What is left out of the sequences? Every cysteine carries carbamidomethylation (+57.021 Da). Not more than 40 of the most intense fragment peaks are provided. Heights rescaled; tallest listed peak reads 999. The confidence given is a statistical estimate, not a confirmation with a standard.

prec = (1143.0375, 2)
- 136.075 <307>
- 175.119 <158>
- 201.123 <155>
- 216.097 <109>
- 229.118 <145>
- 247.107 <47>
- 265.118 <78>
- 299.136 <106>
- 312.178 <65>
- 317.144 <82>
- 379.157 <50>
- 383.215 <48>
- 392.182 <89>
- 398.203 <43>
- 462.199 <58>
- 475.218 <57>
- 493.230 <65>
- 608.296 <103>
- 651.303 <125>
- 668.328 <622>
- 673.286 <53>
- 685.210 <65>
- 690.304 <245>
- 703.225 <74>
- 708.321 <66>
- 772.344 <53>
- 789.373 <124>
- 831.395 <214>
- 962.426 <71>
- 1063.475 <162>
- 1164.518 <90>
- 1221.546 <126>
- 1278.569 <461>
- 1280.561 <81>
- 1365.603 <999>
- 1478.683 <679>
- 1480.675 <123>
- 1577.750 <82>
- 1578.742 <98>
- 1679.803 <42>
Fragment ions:
m/z 175.119: y1
m/z 312.178: y2
m/z 383.215: y3
m/z 668.328: y6
m/z 831.395: y7
m/z 962.426: y8
m/z 1063.475: y9
m/z 1164.518: y10
m/z 1221.546: y11
m/z 1278.569: y12
m/z 1365.603: y13
m/z 1478.683: y14
m/z 1577.750: y15
m/z 789.373: y15 2+
m/z 229.118: b2
m/z 392.182: b3
m/z 493.230: b4
m/z 708.321: b6
m/z 651.303: y6-NH3
m/z 475.218: b4-H2O
m/z 690.304: b6-H2O
m/z 201.123: a2
m/z 216.097: internal TN
m/z 247.107: internal YT-H2O
m/z 265.118: internal YT
m/z 299.136: internal TNT-H2O
m/z 317.144: internal TNT
m/z 379.157: internal YTN
m/z 136.075: immonium Y
m/z 1578.742: y15 isotope
ID: DLYTNTVLSGGTTMYPGMAHR (confidence 99%)
Mods: none
Molecular formula: C98H153N27O32S2
Calculated mass: 2284.0616 Da
Precursor mass error: -0.5 ppm
Matched intensity: 89%
Precursor neutral mass: 2284.060 Da

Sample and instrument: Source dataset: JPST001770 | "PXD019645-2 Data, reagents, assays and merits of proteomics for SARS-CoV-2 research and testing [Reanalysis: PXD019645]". Digestion: trypsin. Source instrument: Orbitrap Fusion Lumos.